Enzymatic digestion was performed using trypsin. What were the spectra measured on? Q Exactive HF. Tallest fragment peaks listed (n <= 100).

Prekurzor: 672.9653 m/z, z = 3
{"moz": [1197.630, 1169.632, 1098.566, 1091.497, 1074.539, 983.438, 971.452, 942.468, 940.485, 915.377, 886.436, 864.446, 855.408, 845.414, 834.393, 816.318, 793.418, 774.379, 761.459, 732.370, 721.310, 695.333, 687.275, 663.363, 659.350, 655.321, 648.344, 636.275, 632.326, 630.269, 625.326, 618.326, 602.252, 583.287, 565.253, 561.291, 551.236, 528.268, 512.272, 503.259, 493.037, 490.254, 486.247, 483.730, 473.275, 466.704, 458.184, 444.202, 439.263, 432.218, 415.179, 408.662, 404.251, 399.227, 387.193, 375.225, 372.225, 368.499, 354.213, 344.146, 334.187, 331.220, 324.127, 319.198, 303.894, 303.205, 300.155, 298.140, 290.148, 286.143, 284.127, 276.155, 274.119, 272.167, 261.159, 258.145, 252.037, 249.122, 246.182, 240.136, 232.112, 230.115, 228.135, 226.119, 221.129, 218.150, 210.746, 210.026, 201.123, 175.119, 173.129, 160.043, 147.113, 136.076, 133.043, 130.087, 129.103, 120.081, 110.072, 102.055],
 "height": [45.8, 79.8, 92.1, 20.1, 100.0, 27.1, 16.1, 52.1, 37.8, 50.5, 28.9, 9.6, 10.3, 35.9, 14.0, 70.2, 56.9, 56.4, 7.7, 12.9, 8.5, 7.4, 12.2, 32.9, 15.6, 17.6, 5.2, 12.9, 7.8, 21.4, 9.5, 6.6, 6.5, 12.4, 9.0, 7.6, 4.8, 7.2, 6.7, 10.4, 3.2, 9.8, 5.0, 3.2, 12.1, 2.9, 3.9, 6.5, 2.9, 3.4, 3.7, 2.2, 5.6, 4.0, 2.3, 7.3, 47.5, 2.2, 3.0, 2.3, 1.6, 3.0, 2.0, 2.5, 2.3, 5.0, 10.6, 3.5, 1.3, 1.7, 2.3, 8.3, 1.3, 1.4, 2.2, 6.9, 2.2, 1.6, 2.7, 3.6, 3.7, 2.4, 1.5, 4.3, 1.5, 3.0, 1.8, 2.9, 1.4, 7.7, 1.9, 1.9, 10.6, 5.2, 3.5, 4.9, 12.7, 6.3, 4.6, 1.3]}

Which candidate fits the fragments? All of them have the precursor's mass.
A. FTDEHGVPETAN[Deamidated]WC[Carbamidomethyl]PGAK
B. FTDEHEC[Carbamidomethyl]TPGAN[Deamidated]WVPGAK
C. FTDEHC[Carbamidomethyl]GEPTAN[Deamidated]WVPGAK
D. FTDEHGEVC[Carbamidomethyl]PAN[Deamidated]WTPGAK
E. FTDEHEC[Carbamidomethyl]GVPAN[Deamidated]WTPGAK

Answer: D

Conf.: 99%
Labelled peaks:
mz,ion
816.318,b7
774.379,y7
942.468,y9
915.377,b8
372.225,y4
845.414,y8
659.350,y6
129.103,y1-H2O
687.275,b6
473.275,y5
147.113,y1
258.145,y3-NH3
120.081,imm F
130.087,y1-NH3
110.072,imm H
226.119,int. PGA
133.043,imm C(cam)
218.150,y2
354.213,y4-H2O
284.127,int. PAN[Deamidated]
408.662,b7²⁺
286.143,int. GEV
249.122,b2
228.135,y5-H2O²⁺
221.129,a2
201.123,y2-NH3
102.055,imm E